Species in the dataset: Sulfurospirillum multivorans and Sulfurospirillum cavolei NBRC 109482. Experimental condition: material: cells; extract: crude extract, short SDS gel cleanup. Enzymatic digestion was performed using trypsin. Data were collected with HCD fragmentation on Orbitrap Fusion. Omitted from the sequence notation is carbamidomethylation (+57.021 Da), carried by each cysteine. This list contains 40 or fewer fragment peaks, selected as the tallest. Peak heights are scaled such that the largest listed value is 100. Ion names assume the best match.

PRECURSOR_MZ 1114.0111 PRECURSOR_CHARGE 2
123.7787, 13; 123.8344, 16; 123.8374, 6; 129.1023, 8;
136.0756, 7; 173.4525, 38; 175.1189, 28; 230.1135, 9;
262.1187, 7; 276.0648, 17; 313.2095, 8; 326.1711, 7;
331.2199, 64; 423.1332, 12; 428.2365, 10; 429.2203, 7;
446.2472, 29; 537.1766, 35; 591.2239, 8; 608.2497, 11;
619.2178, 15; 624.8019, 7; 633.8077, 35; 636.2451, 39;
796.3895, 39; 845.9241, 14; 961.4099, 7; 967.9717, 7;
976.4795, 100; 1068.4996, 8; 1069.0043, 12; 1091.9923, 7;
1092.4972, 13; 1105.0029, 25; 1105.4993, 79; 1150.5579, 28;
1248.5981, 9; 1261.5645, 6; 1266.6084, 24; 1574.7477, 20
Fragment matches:
ion	m/z
y16(2+)	976.48
precursor-17(2+)	1105.50
y2	331.22
b5	636.25
y13(2+)	796.39
b4	537.18
y10(2+)	633.81
y3	446.25
y1	175.12
precursor-18(2+)	1105.00
y10	1266.61
y13-17	1574.75
b2	276.06
b5-17	619.22
y14(2+)	845.92
b3	423.13
a5	608.25
y3-18	428.24
y10-18	1248.60
y2-18	313.21
int. FN	262.12
int. PLD	326.17
y16-17(2+)	967.97
b8	961.41
y10-18(2+)	624.80
y3-17	429.22
Interpretation: CDFNVPLDEFTNITDDRR (90%)
Modified residues: only the fixed ones | Formula: C94H143N27O34S | Precursor mass error: +2.9 ppm | Matched intensity: 79% | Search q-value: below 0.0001 | Measured neutral mass: 2226.008 Da | Order taken from the database: C1-D2, P6-D8, E9-D15